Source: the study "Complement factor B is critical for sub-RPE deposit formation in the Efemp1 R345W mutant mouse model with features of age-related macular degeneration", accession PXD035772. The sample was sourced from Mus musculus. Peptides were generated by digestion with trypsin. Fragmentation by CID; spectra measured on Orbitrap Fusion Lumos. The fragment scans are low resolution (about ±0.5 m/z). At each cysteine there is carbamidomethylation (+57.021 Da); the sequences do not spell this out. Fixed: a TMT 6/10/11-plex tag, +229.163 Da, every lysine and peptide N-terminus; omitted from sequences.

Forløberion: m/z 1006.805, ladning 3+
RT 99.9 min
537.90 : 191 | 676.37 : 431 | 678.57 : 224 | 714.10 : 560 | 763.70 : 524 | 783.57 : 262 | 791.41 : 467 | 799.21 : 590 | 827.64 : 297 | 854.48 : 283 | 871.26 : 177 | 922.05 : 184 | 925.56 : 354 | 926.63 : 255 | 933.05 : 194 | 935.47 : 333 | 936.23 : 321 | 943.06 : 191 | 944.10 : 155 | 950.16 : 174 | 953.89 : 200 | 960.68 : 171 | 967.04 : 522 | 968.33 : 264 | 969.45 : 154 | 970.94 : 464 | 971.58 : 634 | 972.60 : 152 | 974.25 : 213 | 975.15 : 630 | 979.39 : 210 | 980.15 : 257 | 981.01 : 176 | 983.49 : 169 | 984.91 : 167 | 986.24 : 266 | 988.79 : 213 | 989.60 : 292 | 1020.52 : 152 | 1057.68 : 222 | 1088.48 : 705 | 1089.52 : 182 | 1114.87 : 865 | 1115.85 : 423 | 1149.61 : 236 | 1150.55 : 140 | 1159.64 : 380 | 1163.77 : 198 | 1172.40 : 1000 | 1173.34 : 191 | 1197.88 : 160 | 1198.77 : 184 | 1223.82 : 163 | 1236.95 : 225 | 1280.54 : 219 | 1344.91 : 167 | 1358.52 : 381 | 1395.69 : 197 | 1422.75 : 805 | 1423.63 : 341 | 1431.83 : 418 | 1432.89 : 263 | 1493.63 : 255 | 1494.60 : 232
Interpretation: TELSEREPALAVAGSEENDDENEER
ID confidence: almost certain, 99%
Molecular formula: C119[13C]4H197N34[15N]O53
Calculated monoisotopic mass: 3017.3901 Da
Bonds covered: 16 of 24
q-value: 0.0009
From protein: Peptidylprolyl isomerase domain and WD repeat-containing protein 1 (Ppwd1, Q8CEC6)
Protein positions: 25-49
Order not shown by the fragments: S4-E7, P8-L10, N18-D19, N22-E23, E24-R25
Fragment matches: 676.37 y5, 791.41 y6 +D, 1020.52 y8 +ND, 1149.61 y9 +E, 1493.63 y13, 1223.82 y22²⁺, 1280.54 y23²⁺ +L, 1344.91 y24²⁺ +E, 537.90 b7²⁺, 678.57 b10²⁺ +PAL, 714.10 b11²⁺ +A, 763.70 b12²⁺ +V, 799.21 b13²⁺ +A, 827.64 b14²⁺ +G, 871.26 b15²⁺ +S, 935.47 b16²⁺ +E, 1114.87 b19²⁺ +END, 1172.40 b20²⁺ +D, 1236.95 b21²⁺ +E, 1358.52 b23²⁺ +NE, 1422.75 b24²⁺ or y12, 1150.55 y9 M+1, 1494.60 y13 M+1